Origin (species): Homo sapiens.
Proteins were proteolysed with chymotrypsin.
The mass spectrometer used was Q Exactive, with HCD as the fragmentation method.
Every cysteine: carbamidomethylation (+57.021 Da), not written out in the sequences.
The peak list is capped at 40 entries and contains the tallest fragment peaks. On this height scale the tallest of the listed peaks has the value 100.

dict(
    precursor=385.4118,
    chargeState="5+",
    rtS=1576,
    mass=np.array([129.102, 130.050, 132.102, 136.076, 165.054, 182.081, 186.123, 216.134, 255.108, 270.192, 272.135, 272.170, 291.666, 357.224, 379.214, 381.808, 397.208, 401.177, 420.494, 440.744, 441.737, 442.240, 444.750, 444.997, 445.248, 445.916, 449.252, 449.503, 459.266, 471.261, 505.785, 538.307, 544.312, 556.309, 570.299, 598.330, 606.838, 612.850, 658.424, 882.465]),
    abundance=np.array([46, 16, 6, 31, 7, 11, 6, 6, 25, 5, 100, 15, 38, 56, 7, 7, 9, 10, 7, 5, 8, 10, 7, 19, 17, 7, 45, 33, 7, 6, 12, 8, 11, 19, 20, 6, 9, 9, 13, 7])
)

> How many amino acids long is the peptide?
17 residues long.

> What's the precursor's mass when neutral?
From (m/z − 1.00728) × 5 we get 1922.023 Da.

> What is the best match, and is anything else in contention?
[Acetyl]-SDRLGQITKGKDGKSKY - very strong, 99%

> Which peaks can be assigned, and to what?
{"291.666": "y5^2", "136.076": "imm. Y", "556.309": "y10^2", "130.050": "b1", "505.785": "y9^2", "182.081": "y1", "401.177": "b3", "442.240": "internal DRLG", "397.208": "y3", "612.850": "y11^2", "441.737": "y8^2", "381.808": "precursor-18^5", "882.465": "y8"}

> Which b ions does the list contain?
b1 and b3.

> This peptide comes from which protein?
Protein PRRC2B (PRRC2B, Q5JSZ5), residues 2 to 18.